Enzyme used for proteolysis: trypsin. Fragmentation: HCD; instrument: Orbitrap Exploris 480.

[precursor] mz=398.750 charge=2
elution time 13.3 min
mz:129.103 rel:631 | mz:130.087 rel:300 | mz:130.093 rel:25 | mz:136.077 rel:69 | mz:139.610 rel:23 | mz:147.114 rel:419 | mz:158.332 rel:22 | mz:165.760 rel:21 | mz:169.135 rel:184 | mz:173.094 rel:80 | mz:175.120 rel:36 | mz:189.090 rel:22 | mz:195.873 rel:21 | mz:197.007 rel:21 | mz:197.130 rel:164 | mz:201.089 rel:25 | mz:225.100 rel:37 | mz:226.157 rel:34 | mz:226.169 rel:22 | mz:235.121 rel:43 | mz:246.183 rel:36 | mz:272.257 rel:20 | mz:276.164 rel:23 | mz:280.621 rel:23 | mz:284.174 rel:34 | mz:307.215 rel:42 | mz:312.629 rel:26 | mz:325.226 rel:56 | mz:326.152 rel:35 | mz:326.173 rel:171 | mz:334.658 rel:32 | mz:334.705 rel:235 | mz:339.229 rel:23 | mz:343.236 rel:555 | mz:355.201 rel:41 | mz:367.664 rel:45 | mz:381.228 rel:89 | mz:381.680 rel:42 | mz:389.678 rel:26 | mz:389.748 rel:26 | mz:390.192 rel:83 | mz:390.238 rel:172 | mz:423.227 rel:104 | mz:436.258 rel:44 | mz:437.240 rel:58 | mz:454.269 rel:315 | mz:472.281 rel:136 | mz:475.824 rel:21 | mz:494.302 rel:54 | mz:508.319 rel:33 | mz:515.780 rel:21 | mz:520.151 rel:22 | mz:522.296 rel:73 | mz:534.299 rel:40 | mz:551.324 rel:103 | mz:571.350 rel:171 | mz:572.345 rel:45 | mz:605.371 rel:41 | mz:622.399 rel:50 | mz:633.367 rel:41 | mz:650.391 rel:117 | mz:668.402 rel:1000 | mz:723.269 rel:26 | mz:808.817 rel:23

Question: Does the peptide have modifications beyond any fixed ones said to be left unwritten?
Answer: No, there is none to report.

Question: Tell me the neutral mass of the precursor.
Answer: Result 795.485 Da; calc: (m/z − 1.00728) × 2.

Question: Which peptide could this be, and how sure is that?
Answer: KPVEPVK, firm

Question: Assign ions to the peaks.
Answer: y1-H2O = 129.103, y1-NH3 = 130.087, y1 = 147.114, int(PV-CO) = 169.135, int(PV) = 197.130, b2 = 226.157, y2 = 246.183, b5(2+) = 276.164, b3-H2O = 307.215, b3 = 325.226, int(PVE) = 326.173, y6(2+) = 334.705, y3 = 343.236, precursor-H2O(2+) = 389.748, precursor-NH3(2+) = 390.238, int(PVEP) = 423.227, b4-H2O = 436.258, b4-NH3 = 437.240, b4 = 454.269, y4 = 472.281, int(PVEPV) = 522.296, b5-NH3 = 534.299, b5 = 551.324, y5 = 571.350, a6 = 622.399, b6-NH3 = 633.367, b6 = 650.391, y6 = 668.402